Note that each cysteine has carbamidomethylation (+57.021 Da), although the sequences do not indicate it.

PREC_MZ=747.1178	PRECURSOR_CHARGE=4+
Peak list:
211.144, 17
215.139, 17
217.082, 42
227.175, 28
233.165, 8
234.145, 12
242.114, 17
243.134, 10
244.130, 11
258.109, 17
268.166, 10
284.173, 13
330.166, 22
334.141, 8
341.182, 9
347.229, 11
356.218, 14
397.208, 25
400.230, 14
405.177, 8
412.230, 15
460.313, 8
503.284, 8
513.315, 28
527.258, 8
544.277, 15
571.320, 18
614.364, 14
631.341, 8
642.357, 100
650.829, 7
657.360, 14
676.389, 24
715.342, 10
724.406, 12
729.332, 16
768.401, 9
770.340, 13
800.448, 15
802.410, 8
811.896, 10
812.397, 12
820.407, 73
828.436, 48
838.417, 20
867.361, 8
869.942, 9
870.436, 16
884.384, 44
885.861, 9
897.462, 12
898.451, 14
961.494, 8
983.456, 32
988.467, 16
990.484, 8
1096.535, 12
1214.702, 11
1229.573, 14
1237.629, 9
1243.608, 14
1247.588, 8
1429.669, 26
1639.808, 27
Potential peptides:
* RSGVLEWCTGTVPIGEFLVNNEDGAHK [99%]
Molecular formula: C130H201N37O42S
Theoretical neutral mass: 2984.4451 Da
Error: -1.0 ppm
Explained intensity: 63%
Bonds covered: 16 of 26
Source protein: Serine-protein kinase ATM (ATM, Q13315)
Organism: Homo sapiens
Observed mass: 2984.442 Da
Stretches of unproven order: R1-V4, T9-T11, P13-I14, G15-E16, N21-E22, G24-A25, H26-K27
Fragment assignments: 284.173 -> y2 +HK, 412.230 -> y4 +GA, 527.258 -> y5 +D, 770.340 -> y7 +NE, 884.384 -> y8 +N, 983.456 -> y9 +V, 1096.535 -> y10 +L, 1243.608 -> y11 +F, 1429.669 -> y13 +GE, 715.342 -> y13^2, 1639.808 -> y15 +PI, 820.407 -> y15^2, 869.942 -> y16^2 +V, 400.230 -> b4, 513.315 -> b5 +L, 642.357 -> b6 +E, 828.436 -> b7 +W, 988.467 -> b8 +C, 1247.588 -> b11 +TGT, 867.361 -> y8-NH3, 811.896 -> y15-NH3^2, 1229.573 -> b11-H2O, 614.364 -> a6, 211.144 -> int PI, 215.139 -> int LE-CO, 243.134 -> int LE, 244.130 -> int SGV, 268.166 -> int PIG, 334.141 -> int GEF, 397.208 -> int PIGE, 544.277 -> int PIGEF, 657.360 -> int PIGEFL, 812.397 -> y15-NH3^2 M+1, 870.436 -> y16^2 M+1

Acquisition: In terms of species, the sample is from Homo sapiens. Conditions of this sample: material: purified recombinant MRN complex with ATM and DNA; strain: Expi293F (expression host); treatment: BS3 crosslinking with 80 bp dsDNA, ATP and ATM; extract: in-gel trypsin digest. Protease for the digest: trypsin. Acquisition was done on Orbitrap Exploris 480. Note that fragments of known charge are reported as if singly charged.